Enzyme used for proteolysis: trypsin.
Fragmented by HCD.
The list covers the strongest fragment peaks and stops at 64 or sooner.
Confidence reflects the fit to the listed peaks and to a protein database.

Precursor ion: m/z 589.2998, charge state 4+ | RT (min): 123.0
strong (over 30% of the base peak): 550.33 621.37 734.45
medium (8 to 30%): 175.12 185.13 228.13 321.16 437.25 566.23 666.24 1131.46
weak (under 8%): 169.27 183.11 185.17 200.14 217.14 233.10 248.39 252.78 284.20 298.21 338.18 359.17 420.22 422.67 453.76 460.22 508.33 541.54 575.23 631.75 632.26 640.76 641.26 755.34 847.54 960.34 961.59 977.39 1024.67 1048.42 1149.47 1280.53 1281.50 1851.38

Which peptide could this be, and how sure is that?
SSGHC[Carbamidomethyl]HPDVATMLNILALVYR (99%)

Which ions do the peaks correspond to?
m/z 175.12: y1
m/z 185.13: internal LA
m/z 200.14: internal LN-CO
m/z 228.13: internal LN
m/z 233.10: internal TM
m/z 284.20: internal ALV
m/z 298.21: internal ILA
m/z 321.16: y2-NH3
m/z 338.18: y2
m/z 359.17: internal MLN
m/z 420.22: y3-NH3
m/z 437.25: y3
m/z 460.22: internal TMLN
m/z 550.33: y4
m/z 566.23: b11-H2O++
m/z 575.23: b11++
m/z 621.37: y5
m/z 631.75: b12-H2O++
m/z 640.76: b12++
m/z 641.26: b12++ isotope
m/z 666.24: b6
m/z 734.45: y6
m/z 847.54: y7
m/z 961.59: y8
m/z 977.39: b9
m/z 1048.42: b10
m/z 1131.46: b11-H2O
m/z 1149.47: b11
m/z 1280.53: b12